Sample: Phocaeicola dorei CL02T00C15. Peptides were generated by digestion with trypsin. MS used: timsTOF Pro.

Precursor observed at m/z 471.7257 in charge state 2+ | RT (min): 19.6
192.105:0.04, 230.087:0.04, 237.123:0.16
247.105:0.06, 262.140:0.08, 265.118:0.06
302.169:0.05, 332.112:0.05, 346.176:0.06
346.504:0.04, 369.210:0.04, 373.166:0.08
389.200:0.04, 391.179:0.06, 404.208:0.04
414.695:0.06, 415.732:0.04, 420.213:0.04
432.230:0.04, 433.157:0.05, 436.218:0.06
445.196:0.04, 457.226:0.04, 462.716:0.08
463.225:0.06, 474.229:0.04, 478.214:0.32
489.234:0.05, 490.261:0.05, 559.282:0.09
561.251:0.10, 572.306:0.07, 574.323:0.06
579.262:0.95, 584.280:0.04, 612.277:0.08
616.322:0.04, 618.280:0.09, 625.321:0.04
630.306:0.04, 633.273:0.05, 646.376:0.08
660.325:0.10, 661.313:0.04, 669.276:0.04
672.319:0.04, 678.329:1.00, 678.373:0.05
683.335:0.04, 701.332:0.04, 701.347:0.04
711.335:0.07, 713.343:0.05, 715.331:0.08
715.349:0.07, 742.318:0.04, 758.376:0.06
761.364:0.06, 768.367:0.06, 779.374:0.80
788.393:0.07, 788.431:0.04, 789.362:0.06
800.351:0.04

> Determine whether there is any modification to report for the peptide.
No, none.

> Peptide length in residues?
Peptide length = 8 residues.

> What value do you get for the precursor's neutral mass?
The calculation (m/z − 1.00728) × 2 returns 941.437 Da.

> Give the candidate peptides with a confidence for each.
  YTVTSEDK, probability 99%

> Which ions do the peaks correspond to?
237.123,a2
247.105,b2-H2O
262.140,y2
265.118,b2
302.169,int(TVT)
346.176,b3-H2O
373.166,y3-H2O
389.200,int(TVTS)
391.179,y3
433.157,int(TSED)
462.716,p-H2O 2+
478.214,y4
561.251,y5-H2O
579.262,y5
660.325,y6-H2O
678.329,y6
761.364,y7-H2O
779.374,y7

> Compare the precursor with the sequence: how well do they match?
We calculate m/z 471.7244, so the error is +2.8 ppm.